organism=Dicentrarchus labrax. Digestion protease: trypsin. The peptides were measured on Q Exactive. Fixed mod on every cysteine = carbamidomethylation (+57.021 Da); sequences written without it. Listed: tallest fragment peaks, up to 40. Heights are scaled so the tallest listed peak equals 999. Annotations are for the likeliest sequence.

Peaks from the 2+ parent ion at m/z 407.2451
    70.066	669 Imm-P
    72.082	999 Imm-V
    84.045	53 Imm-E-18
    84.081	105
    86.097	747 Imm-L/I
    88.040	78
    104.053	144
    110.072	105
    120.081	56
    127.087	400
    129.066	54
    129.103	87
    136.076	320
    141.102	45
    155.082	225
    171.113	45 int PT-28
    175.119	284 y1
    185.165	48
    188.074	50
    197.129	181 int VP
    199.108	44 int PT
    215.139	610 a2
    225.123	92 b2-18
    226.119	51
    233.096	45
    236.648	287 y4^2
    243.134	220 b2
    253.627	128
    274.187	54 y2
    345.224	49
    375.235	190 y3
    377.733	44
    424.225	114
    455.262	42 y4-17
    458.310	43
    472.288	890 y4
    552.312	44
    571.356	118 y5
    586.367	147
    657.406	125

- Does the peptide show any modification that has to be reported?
  None.

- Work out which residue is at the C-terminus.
  Arginine, symbol R.

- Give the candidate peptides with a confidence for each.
  EIVPTVR 98%

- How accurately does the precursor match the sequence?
  Computed m/z 407.2451, giving +0.1 ppm error.